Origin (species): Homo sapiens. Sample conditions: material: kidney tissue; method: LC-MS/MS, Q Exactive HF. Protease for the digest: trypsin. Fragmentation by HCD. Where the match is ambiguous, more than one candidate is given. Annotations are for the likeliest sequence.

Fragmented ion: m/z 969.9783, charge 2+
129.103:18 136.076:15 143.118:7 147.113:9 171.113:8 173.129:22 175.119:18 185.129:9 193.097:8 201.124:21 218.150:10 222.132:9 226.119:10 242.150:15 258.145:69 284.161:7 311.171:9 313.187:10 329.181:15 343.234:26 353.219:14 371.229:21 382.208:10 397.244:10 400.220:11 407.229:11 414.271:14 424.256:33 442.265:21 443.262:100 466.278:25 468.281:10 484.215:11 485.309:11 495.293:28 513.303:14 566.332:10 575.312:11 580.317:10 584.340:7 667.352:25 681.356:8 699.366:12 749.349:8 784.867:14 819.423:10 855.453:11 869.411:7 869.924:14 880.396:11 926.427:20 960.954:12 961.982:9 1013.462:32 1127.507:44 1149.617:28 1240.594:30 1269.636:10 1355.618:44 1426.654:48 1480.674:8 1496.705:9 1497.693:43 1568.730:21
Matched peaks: 443.262 (y4) | 258.145 (b3) | 1426.654 (y14) | 1127.507 (y11) | 1355.618 (y13) | 1497.693 (y15) | 424.256 (b5-H2O) | 1013.462 (y10) | 1240.594 (y12) | 495.293 (b6-H2O) | 343.234 (a4) | 667.352 (y6) | 173.129 (a2) | 201.124 (b2) | 1568.730 (y16) | 442.265 (b5) | 371.229 (b4) | 926.427 (y9) | 129.103 (y1-H2O) | 242.150 (internal GLA) | 329.181 (y3-NH3) | 414.271 (a5) | 353.219 (b4-H2O) | 784.867 (y16++) | 869.924 (y18++) | 513.303 (b6) | 699.366 (b8) | 485.309 (a6) | 313.187 (internal GLAA) | 226.119 (internal PQ) | 566.332 (b7-H2O) | 580.317 (y5) | 218.150 (y2) | 1496.705 (b16) | 147.113 (y1) | 185.129 (internal LA) | 749.349 (y15++) | 171.113 (internal LG) | 1480.674 (y15-NH3) | 681.356 (b8-H2O) | 584.340 (b7) | 143.118 (internal LG-CO) | 869.411 (y8)
Sequence: SLGLAAADLNSGSDSHPQAK
Estimated probability: 0.99
Other possibilities: none in contention
PTMs: none | Elemental formula: C80H131N25O31 | Precursor error: -1.2 ppm | Precursor neutral mass: 1937.942 Da | Order not fixed by the main ion series: S1-L2, S13-D14, P17-Q18